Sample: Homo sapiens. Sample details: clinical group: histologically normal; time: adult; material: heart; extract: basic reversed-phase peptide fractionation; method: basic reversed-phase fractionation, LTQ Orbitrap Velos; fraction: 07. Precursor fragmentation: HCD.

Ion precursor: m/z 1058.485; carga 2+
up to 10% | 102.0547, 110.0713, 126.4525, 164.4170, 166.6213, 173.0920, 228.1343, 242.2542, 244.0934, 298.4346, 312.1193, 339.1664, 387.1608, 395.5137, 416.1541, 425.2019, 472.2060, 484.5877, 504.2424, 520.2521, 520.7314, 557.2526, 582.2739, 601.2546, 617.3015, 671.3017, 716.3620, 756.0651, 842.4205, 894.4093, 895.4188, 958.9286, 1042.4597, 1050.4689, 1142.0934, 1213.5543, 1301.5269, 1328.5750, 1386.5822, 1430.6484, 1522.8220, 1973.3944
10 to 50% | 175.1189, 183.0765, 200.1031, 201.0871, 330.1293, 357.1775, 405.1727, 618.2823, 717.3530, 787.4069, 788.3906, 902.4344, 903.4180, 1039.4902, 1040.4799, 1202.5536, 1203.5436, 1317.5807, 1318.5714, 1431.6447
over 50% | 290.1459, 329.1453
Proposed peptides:
* AQELNELDYHDAVNVN(+0.98)DR	high
Mods: deamidation on N16; Formula: C88H134N26O35; Matched intensity: 73%; Cleavages seen: 14 of 17; Protein match: Alpha-actinin-2 (ACTN2, P35609); Protein positions: 465-482; Taxon: Homo sapiens; Measured neutral mass: 2114.955 Da; Order taken from the database: A1-Q2, L4-E6
Assignments: 102.0547 E immonium, 110.0713 H immonium, 175.1189 y1, 183.0765 b2-NH3, 200.1031 b2, 228.1343 int. LN, 244.0934 int. NE, 290.1459 y2, 312.1193 b3-NH3, 329.1453 b3, 330.1293 int. VN(+0.98)D, 339.1664 int. ELN-H2O, 357.1775 int. ELN, 387.1608 y3-H2O, 405.1727 y3, 416.1541 int. DYH, 425.2019 b4-NH3, 472.2060 int. NELD, 504.2424 y4, 601.2546 y5-NH3, 618.2823 y5, 717.3530 y6, 788.3906 y7, 894.4093 y15++, 895.4188 b8-H2O, 903.4180 y8, 958.9286 y16++, 1040.4799 y9, 1203.5436 y10, 1213.5543 b10, 1301.5269 y11-NH3, 1318.5714 y11, 1328.5750 b11, 1431.6447 y12